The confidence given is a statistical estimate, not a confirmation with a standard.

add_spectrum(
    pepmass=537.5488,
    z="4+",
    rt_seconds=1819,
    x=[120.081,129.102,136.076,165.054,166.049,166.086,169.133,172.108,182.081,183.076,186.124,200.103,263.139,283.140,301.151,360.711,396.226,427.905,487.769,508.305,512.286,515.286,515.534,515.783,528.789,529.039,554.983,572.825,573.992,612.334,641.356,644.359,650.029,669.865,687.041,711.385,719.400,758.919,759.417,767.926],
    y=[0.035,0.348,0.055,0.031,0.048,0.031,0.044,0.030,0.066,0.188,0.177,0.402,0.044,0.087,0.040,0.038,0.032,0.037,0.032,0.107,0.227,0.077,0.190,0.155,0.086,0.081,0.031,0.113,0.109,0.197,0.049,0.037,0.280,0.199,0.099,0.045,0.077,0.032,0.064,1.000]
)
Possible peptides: {"AQLN[+0.9840]GKPVGHEGGLRGSSRLL": "90%"}
Modifications: deamidation on N4 | Theoretical neutral mass: 2146.1607 Da | Intensity explained: 67% | Species: Homo sapiens | Observed mass: 2146.166 Da | Order not shown by the fragments: A1-Q2, G12-L21
What each peak is: 767.93 = y15^2, 200.10 = b2, 650.03 = y19^3, 512.29 = y15^3, 669.87 = y13^2, 612.33 = y18^3, 183.08 = b2-17, 186.12 = int GK, 572.83 = y11^2, 573.99 = y17^3, 508.31 = y10^2, 719.40 = y14^2, 759.42 = y15-17^2, 641.36 = y12^2, 301.15 = int N[+0.9840]GK, 427.91 = y12^3, 758.92 = y15-18^2, 396.23 = b8-18^2, 554.98 = y16^3, 172.11 = a2

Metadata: Material from Homo sapiens was analysed. Anti-HA immunoprecipitation from HEK 293T cells; S-trap digestion with chymotrypsin, reduction and alkylation, Oasis HLB cleanup; nanoAcquity nanoLC on Q Exactive Plus, DDA Top10; Proteome Discoverer search for arginine methylation. Sample conditions: strain: HEK 293T; extract: chymotrypsin digest. Peptides were produced with chymotrypsin as the protease. The peptide ions were fragmented by HCD.